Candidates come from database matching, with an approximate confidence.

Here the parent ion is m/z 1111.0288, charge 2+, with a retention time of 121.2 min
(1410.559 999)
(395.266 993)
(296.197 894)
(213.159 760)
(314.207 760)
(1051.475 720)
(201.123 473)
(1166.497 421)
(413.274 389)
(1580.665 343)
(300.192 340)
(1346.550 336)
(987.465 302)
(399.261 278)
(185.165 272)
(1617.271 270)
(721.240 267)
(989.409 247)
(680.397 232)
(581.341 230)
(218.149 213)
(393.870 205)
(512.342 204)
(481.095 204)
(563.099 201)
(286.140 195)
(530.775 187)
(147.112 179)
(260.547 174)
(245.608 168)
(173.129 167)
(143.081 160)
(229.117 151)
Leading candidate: IVTVVEGIDEN[Deamidated]DIDM[Oxidation]DDLAK
How sure: strong, 95%
Precursor mass error: +3.4 ppm; Matched intensity: 79%; Bonds covered: 10 of 19; Precursor neutral mass: 2220.043 Da; Residues the ladder does not order: I1-V2, G7-I8, D9-E10, D12-L18
Ion assignments:
ion	m/z
y1	147.112
a2	185.165
y2-NH3	201.123
b2	213.159
y2	218.149
int(VE)	229.117
int(VEG)	286.140
b3-H2O	296.197
int(VTV)	300.192
b3	314.207
b4-H2O	395.266
int(VTVV)	399.261
b4	413.274
b5	512.342
b7-H2O	680.397
y9-CH4SO	987.465
y9	1051.475
y10	1166.497
y12-CH4SO	1346.550
y12	1410.559
y14	1580.665

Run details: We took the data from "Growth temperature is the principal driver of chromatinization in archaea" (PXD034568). Cleaved with trypsin. The mass spectrometer used was Q Exactive, with HCD as the fragmentation method.